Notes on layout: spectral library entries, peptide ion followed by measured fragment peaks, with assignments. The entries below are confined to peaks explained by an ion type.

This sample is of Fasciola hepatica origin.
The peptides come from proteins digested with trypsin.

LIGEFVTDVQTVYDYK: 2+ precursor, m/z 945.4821
* 300.16  26 int. IGE
* 310.18  17 y2
* 413.24  21 b4
* 433.21  13 int. GEFV
* 447.22  13 int. IGEF
* 560.30  21 b5
* 588.26  86 y4
* 631.38  15 a6
* 659.37  35 b6
* 788.38  38 y6
* 1015.51  43 y8
* 1130.52  35 y9
* 1185.60  21 b11-H2O
* 1231.58  100 y10
* 1330.65  91 y11
* 1477.74  21 y12
* 1663.78  60 y14
Reliability: very high

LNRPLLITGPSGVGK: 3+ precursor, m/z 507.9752
* 204.13  2 y2
* 211.15  1 int. PL
* 242.11  1 int. GPS
* 341.18  2 int. PSGV
* 360.22  4 y4
* 384.23  5 b3
* 398.20  2 int. PSGVG
* 447.25  6 y5
* 481.29  2 b4
* 489.81  4 b9^2
* 526.30  2 y6-H2O
* 544.31  7 y6
* 566.38  7 a5
* 577.35  1 b5-NH3
* 583.32  2 y7-H2O
* 594.37  18 b5
* 601.33  54 y7
* 679.46  22 a6
* 684.36  2 y8-H2O
* 690.43  2 b6-NH3
* 702.38  100 y8
* 707.46  8 b6
* 792.54  11 a7
* 815.46  4 y9
* 820.54  37 b7
* 903.57  3 b8-H2O
* 921.58  13 b8
* 960.59  4 b9-H2O
* 978.59  3 b9
* 1408.84  2 y14
* 1521.91  17 parent
Reliability: very high

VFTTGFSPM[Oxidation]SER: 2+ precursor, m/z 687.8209
* 219.15  28 a2
* 247.15  34 b2
* 249.12  11 int. FT
* 260.12  13 int. TTG
* 306.15  11 int. TGF
* 330.18  13 b3-H2O
* 564.75  28 y10^2
* 635.28  45 y5
* 679.31  34 parent-NH3^2
* 722.32  100 y6
* 869.37  56 y7
* 926.42  28 y8
* 1027.46  80 y9
* 1064.51  18 y10-CH4SO
* 1128.48  51 y10
Reliability: very high

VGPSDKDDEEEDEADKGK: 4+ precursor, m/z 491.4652
* 129.10  10 a2
* 147.11  3 y1
* 157.10  9 b2
* 204.13  3 y2
* 324.17  5 y6^2
* 332.23  9 y3
* 447.25  12 y4
* 518.28  14 y5
* 570.57  7 y15^3
* 629.33  6 y6-H2O
* 647.33  13 y6
* 690.27  5 y12^2
* 762.38  8 y7
* 811.84  4 y14^2
* 846.34  8 y15-H2O^2
* 873.39  8 y8-H2O
* 891.40  16 y8
* 894.89  7 y16-H2O^2
* 1002.44  4 y9-H2O
* 1020.43  4 y9
* 1709.68  14 y15
* 1806.75  100 y16
* 1863.75  72 y17
Reliability: very high